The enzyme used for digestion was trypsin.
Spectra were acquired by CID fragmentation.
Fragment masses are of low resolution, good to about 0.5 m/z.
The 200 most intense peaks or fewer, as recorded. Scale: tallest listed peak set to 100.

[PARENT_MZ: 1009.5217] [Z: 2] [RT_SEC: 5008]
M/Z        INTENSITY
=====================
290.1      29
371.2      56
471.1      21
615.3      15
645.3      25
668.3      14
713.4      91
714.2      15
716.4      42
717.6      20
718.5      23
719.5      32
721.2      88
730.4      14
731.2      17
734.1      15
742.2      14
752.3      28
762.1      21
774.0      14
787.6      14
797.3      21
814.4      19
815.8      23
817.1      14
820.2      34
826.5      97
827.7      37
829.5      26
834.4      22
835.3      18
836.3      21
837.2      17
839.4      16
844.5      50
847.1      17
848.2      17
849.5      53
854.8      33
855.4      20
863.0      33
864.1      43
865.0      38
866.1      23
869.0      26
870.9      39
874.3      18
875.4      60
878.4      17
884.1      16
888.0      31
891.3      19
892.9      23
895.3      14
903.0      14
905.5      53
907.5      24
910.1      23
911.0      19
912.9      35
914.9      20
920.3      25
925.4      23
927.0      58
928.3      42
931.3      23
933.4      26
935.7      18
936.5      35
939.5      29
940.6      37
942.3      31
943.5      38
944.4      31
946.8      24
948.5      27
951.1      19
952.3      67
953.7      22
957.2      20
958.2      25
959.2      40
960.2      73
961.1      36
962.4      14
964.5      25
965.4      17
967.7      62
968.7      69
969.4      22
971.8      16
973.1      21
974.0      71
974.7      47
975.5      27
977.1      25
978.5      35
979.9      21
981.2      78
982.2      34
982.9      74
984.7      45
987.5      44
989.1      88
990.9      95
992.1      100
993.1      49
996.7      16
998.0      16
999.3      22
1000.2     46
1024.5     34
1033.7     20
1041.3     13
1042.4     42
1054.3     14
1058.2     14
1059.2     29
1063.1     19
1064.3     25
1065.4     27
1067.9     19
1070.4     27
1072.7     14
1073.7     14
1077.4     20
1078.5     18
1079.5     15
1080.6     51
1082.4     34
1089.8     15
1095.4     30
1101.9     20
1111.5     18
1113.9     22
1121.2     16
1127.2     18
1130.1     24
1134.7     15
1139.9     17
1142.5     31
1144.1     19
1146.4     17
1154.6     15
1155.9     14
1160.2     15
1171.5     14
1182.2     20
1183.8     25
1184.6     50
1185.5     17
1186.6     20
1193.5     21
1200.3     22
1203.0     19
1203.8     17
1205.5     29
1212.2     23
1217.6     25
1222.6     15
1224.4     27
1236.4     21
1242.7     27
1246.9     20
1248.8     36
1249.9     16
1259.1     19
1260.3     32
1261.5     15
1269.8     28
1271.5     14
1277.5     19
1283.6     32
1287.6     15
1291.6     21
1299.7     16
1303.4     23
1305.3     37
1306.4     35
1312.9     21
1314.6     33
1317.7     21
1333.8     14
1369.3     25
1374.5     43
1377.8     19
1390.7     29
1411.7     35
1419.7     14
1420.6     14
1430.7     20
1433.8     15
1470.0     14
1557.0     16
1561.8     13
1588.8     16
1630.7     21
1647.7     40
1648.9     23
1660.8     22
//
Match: SQDLYQVNMILDNLPVR - probable, 90%
PTMs: none
Monoisotopic mass: 2017.0303 Da
Error: -0.7 ppm
Share of listed intensity explained: 12%
Bond coverage: 10 of 16
Peak labels:
y3: 371.2
y6: 713.4
y7: 826.5
y7 13C: 827.7
b7: 834.4
y14^2: 844.5
y8: 939.5
b8: 948.5
precursor-H2O^2: 1000.2
y10: 1184.6
y10 13C: 1185.5
y11: 1283.6
b11-H2O: 1287.6
y12: 1411.7
b12: 1420.6
b14-NH3: 1630.7
b14: 1647.7